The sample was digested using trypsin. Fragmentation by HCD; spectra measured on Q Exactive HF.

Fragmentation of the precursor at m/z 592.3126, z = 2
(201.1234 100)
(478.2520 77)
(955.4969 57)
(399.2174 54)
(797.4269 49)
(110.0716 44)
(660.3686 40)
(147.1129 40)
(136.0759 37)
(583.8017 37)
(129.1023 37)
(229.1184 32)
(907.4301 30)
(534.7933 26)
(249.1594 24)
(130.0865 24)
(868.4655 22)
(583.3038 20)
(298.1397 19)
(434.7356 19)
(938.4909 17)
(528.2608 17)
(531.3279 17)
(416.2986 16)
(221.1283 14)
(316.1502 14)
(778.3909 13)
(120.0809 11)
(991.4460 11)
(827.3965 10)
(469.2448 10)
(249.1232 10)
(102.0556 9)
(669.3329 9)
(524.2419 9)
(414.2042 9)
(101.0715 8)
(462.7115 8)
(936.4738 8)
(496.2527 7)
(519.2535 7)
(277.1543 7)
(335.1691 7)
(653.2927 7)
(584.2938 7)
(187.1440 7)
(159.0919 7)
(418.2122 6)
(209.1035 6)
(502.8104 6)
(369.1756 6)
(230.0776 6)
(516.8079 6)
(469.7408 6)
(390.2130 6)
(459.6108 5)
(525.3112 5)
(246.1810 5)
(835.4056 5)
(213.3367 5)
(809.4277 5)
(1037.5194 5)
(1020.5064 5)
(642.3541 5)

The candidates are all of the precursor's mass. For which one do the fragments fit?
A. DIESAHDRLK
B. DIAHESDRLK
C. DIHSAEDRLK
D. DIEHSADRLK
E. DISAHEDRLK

Answer: E
Tally of matched b and y ions: 11 for A, 11 for B, 13 for C, 11 for D and 17 for E.

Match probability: 0.90
Peak annotations:
  201.1234 a2
  478.2520 y8^2+
  955.4969 y8
  399.2174 y6^2+
  797.4269 y6
  110.0716 immonium H
  660.3686 y5
  147.1129 y1
  129.1023 y1-H2O
  229.1184 b2
  534.7933 y9^2+
  130.0865 y1-NH3
  868.4655 y7
  583.3038 parent-H2O^2+
  298.1397 b3-H2O
  434.7356 y7^2+
  531.3279 y4
  416.2986 y3
  316.1502 b3
  469.2448 y8-H2O^2+
  102.0556 immonium E
  524.2419 b5
  462.7115 b8^2+
  496.2527 a5
  519.2535 b9^2+
  653.2927 b6
  209.1035 internal-AH
  369.1756 b4-H2O
  469.7408 y8-NH3^2+
  390.2130 y6-H2O^2+
  642.3541 y5-H2O